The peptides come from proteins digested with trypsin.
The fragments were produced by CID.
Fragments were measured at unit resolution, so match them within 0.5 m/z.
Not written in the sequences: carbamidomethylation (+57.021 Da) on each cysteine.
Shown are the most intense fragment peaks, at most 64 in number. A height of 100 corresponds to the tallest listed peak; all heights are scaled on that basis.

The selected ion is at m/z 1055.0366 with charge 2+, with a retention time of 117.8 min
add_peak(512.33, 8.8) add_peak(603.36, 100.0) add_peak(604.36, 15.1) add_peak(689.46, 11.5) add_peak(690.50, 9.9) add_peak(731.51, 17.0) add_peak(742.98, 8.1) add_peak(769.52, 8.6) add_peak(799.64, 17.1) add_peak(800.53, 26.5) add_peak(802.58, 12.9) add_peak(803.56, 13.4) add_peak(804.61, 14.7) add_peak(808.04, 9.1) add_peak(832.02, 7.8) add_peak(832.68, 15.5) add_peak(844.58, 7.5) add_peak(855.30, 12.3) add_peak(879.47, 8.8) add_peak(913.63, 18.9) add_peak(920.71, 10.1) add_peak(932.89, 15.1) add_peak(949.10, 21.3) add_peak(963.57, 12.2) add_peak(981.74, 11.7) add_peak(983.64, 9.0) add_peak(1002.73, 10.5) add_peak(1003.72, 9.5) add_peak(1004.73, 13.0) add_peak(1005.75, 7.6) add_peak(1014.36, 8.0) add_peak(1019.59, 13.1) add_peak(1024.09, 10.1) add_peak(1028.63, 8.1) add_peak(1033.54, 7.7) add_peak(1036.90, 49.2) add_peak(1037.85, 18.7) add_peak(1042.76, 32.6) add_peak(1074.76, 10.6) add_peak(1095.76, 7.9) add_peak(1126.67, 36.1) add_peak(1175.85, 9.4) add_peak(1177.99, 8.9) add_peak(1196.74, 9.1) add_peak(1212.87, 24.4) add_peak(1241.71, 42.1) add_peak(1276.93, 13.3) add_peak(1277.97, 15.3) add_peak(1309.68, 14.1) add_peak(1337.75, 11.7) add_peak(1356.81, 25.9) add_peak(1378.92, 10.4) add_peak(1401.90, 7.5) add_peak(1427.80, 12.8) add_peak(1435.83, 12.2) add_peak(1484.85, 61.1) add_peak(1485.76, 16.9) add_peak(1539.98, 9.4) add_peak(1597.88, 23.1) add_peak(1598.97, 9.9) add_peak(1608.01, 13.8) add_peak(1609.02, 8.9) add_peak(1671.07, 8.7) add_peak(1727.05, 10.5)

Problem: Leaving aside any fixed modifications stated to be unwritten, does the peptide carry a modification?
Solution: Negative.

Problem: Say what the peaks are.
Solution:
603.36 y5
731.51 y6
832.68 y7
963.57 y8
1126.67 y9
1241.71 y10
1356.81 y11
1427.80 y12
1484.85 y13
742.98 y13²⁺
1597.88 y14
799.64 y14²⁺
1727.05 y15
920.71 y16²⁺
949.10 y17²⁺
512.33 b5
983.64 b10
1378.92 b13
604.36 y5 isotope
1485.76 y13 isotope
1598.97 y14 isotope

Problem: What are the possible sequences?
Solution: VLGLELGADDYMTKPFSPR
Assignment confidence: 0.99

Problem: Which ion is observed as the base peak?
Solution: m/z 603.36 is labelled y5, which refers to the last 5 residues (PFSPR), charge 1+.